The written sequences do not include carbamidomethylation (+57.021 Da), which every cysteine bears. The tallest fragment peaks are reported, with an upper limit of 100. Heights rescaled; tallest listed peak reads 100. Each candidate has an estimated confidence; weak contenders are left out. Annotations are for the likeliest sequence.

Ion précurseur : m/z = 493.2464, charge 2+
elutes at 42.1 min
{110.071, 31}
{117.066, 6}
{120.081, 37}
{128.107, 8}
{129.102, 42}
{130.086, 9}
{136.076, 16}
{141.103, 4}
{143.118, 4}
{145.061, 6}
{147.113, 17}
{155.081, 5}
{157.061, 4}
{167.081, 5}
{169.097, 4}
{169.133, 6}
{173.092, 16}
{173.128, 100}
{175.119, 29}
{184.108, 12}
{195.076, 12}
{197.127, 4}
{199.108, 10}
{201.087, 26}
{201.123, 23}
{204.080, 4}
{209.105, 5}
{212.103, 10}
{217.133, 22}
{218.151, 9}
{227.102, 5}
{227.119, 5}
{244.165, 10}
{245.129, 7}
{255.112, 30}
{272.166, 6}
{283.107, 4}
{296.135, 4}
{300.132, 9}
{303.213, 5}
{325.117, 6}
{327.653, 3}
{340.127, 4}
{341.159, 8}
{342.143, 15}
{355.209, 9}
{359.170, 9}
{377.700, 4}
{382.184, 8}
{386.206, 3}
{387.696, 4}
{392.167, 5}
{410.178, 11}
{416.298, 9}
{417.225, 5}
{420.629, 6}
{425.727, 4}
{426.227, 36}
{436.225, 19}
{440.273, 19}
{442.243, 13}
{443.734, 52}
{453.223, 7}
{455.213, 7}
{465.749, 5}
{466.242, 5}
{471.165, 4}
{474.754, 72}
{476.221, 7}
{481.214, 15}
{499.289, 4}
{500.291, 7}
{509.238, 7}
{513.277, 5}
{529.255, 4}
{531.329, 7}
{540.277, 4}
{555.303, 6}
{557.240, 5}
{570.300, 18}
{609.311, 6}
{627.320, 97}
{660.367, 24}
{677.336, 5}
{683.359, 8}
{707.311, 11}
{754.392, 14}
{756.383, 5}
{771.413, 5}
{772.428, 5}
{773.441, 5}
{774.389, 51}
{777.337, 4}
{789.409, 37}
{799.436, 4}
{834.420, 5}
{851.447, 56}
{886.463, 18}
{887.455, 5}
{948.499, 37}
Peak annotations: y1 +K 147.113, y2 +A 218.151, y3 +H 355.209, y4 +S 442.243, y5 +A 513.277, y6 +G 570.300, y7 +G 627.320, y8 +F 774.389, y8^2+ 387.696, y9^2+ +P 436.225, b2 +NP 212.103, b3 +F 359.170, y1-18 129.102, y1-17 130.086, y2-17 201.123, y7-18 609.311, y8-18 756.383, b2-17 195.076, b3-18 341.159, b3-17 342.143, a2 184.108, internal ASH 296.135, H immonium 110.071, F immonium 120.081
Peptide candidates: {"NPFGGASHAK": "firm, 99%"}
PTMs: none; Molecular formula: C43H64N14O13; Matched intensity: 33%; Bond coverage: 9 of 9; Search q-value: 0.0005; Taxon: Mus musculus; Termini: one end was not made by the enzyme; Order not shown by the fragments: none

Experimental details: Organism(s): Mus musculus. For digestion, trypsin was used. The mass spectrometer used was Orbitrap Exploris 480, with HCD as the fragmentation method.